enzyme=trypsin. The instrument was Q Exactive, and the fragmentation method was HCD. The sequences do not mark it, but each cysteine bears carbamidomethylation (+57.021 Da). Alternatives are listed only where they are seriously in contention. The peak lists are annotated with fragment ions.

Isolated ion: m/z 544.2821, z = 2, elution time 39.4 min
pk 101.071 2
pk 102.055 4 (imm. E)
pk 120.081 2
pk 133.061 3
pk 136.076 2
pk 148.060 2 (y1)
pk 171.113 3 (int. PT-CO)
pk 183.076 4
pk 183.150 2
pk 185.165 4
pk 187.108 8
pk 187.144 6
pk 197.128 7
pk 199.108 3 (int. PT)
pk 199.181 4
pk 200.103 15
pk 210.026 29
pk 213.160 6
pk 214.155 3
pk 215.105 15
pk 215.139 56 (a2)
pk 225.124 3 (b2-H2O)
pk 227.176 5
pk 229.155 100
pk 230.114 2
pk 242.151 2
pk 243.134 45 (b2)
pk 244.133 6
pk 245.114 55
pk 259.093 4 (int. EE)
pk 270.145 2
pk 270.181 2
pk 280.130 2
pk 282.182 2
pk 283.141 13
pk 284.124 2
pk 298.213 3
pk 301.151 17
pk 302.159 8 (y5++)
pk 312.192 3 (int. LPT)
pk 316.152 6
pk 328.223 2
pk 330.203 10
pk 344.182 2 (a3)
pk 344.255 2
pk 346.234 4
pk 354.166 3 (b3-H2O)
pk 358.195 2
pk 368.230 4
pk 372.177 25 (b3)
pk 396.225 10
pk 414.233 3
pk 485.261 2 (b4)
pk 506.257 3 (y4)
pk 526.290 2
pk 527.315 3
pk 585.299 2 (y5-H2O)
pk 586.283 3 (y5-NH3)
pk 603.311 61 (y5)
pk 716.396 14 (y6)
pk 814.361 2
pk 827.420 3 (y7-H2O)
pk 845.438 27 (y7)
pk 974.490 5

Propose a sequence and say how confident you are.
LEELPTRTE, probability 90%